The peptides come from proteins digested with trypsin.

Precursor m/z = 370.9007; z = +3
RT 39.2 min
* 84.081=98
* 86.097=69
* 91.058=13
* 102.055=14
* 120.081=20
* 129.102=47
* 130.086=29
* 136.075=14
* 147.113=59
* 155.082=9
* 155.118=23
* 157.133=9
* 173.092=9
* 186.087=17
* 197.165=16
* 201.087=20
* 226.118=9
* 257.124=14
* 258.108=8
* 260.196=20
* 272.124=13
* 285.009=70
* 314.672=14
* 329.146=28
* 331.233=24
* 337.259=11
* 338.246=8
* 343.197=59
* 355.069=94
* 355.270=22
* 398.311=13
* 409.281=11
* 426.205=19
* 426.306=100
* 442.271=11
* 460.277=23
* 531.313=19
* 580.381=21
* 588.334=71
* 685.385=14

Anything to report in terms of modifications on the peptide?
No, there is none to report.

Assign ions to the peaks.
147.113 is y1 +K, 260.196 is y2 +I, 331.233 is y3 +A, 460.277 is y4 +E, 531.313 is y5 +A, 588.334 is y6 +G, 685.385 is y7 +P, 343.197 is y7^2, 355.270 is b3 +KLL, 426.306 is b4 +A, 580.381 is b6 +PG, 129.102 is y1-18, 130.086 is y1-17, 337.259 is b3-18, 338.246 is b3-17, 409.281 is b4-17, 398.311 is a4, 155.082 is int(PG), 173.092 is int(AE-28), 201.087 is int(AE), 226.118 is int(APG), 258.108 is int(GAE), 272.124 is int(AEA), 329.146 is int(GAEA), 84.081 is imm K-17, 86.097 is imm L/I, 102.055 is imm E

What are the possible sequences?
- KLLAPGAEAIK (99%)

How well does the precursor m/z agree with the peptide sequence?
The deviation from the calculated m/z of 370.9009 is -0.5 ppm.

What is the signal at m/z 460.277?
The peak at m/z 460.277 is y4: the last 4 residues (EAIK), charge 1+.